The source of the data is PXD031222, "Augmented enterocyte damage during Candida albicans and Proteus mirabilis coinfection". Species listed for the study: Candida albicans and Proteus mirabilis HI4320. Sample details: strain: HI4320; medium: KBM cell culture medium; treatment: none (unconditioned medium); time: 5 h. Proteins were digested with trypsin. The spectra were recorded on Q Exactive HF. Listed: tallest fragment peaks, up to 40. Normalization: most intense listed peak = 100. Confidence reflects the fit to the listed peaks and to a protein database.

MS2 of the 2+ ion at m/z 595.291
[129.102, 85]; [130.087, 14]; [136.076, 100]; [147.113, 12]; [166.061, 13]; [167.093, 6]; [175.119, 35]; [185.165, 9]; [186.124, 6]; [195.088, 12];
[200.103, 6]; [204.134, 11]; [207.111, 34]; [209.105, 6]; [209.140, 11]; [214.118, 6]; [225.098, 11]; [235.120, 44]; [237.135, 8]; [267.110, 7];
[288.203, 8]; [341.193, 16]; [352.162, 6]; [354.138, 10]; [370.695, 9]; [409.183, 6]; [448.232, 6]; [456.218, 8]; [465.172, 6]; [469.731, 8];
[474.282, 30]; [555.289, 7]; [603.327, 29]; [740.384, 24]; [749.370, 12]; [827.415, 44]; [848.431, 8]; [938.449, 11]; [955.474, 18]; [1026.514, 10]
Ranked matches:
#1 YAQSHEWIR, 99%
Modified residues: none
Molecular formula: C54H76N16O15
Calculated mass: 1188.5676 Da
Matched intensity: 55%
Bonds covered: 8 of 8
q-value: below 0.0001
Protein match: Glycine cleavage system H protein (gcvH, B4F0N8)
Protein positions: 10-18
Precursor neutral mass: 1188.567 Da
Order taken from the database: none
Fragment matches:
ion	m/z
Imm-Y	136.076
y6	827.415
y1	175.119
a2	207.111
y3	474.282
y4	603.327
y5	740.384
y7	955.474
internal-SH	225.098
y7-NH3	938.449
internal-SHE	354.138
y8	1026.514
y5^2	370.695
y2	288.203
y7-NH3^2	469.731
internal-HE	267.110
internal-AQ	200.103
Probably co-isolated: SKPHVNVGTIGHVDHGK [z=3] - y1 147.113, y2 204.134, y3 341.193, y4 456.218, y5 555.289, y7 749.370